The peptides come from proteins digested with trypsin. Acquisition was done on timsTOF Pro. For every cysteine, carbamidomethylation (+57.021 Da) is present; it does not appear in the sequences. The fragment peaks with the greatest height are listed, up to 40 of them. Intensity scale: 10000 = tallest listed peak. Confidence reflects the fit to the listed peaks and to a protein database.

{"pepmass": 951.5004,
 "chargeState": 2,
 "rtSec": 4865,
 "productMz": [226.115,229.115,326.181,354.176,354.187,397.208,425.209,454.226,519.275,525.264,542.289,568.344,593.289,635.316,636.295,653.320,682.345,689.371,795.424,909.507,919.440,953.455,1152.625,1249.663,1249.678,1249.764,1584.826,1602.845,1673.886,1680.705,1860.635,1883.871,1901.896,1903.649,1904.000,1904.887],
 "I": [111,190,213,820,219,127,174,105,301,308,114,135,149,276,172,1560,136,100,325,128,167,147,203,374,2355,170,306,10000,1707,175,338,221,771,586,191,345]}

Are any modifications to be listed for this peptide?
None.

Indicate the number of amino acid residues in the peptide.
The peptide has 18 residues.

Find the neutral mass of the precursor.
It is 1900.986 Da, since (m/z − 1.00728) × 2 gives that value.

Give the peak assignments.
mz,ion
1602.845,y15
1249.678,y11
1673.886,y16
653.320,b7
354.176,internal-PGAQ
795.424,y7
525.264,b6
1584.826,y15-H2O
519.275,y5
635.316,b7-H2O
1152.625,y10
229.115,b2
636.295,b7-NH3
682.345,y6
568.344,internal-PPFLL
397.208,b4
454.226,b5
689.371,y12++

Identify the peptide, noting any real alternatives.
- DLAPGAQPPFLLYGSEVK	confident